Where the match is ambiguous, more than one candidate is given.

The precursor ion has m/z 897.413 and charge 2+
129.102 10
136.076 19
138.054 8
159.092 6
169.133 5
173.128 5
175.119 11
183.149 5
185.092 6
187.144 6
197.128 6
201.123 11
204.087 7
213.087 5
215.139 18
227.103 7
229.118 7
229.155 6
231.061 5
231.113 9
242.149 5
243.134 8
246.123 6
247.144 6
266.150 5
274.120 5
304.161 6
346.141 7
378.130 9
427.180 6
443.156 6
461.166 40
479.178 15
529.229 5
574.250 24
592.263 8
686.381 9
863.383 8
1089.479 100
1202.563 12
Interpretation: DDFTLIPEGTNGTEER
P(correct): 99%
Elemental formula: C75H116N20O31
Backbone bonds with an ion: 8 of 15
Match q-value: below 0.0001
Protein's organism: Danio rerio
Residues the ladder does not order: P7-E8, G9-E14
Peak labels: 175.119 -> y1, 187.144 -> int TL-CO, 197.128 -> int TL-H2O, 215.139 -> int TL, 227.103 -> int PE, 231.061 -> b2, 304.161 -> y2, 378.130 -> b3, 461.166 -> b4-H2O, 479.178 -> b4, 574.250 -> b5-H2O, 592.263 -> b5, 863.383 -> y8, 1089.479 -> y10, 1202.563 -> y11

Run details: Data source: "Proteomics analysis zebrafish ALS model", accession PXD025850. Species sampled: Danio rerio. Recorded for this sample: material: whole larvae; time: 6 days post fertilization. The peptides result from digestion with trypsin. The instrument was Q Exactive.